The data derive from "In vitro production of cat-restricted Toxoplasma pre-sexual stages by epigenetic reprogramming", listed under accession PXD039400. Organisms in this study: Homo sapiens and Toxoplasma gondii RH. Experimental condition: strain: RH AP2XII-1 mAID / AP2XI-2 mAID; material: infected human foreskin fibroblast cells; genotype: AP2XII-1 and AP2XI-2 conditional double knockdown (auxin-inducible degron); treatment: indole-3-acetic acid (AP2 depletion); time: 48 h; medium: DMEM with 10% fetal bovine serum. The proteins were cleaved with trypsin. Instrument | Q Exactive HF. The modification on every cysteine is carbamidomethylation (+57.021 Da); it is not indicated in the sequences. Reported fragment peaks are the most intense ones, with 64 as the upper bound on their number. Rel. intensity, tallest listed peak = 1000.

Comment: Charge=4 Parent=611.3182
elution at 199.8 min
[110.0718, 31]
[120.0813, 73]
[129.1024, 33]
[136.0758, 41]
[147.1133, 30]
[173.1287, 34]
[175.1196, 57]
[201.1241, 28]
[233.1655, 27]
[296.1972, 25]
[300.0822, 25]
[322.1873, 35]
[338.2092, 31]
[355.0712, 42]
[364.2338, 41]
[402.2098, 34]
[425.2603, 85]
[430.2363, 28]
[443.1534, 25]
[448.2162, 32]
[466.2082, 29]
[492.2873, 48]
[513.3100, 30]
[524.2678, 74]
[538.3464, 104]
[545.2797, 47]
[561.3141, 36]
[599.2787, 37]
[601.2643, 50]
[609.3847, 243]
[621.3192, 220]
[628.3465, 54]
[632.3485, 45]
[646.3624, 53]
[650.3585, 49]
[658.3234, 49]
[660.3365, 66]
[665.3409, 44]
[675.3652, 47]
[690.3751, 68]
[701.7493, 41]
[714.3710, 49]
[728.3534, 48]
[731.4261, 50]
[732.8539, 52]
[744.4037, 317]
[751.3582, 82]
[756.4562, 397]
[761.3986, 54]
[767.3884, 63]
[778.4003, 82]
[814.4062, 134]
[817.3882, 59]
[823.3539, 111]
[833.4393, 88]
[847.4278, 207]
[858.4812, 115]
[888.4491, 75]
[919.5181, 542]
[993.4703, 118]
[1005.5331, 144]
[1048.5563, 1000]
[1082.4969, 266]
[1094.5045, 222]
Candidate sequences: {"LLHQSAQSLDDSVEYFALLHR": 0.99}
PTMs: none; Monoisotopic mass: 2441.2339 Da; Precursor error: +4.0 ppm; Explained intensity: 50%; Backbone bonds with an ion: 11 of 20; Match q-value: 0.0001; Protein match: DNA-directed RNA polymerase I subunit RPA12 (BN1205_001770, B6KHL5); Protein positions: 49-69; Species: Toxoplasma gondii; Precursor neutral mass: 2441.244 Da
Fragment ions: Imm-H = 110.0718, Imm-F = 120.0813, Imm-Y = 136.0758, internal SL-CO = 173.1287, y1+ = 175.1196, internal SL = 201.1241, b3+ = 364.2338, y3+ = 425.2603, b4+ = 492.2873, y4+ = 538.3464, b5-H2O+ = 561.3141, y5+ = 609.3847, b6-H2O+ = 632.3485, b6+ = 650.3585, y12++ = 732.8539, y6+ = 756.4562, b7-NH3+ = 761.3986, b8-H2O+ = 847.4278, y15-NH3++ = 888.4491, y7+ = 919.5181, y8+ = 1048.5563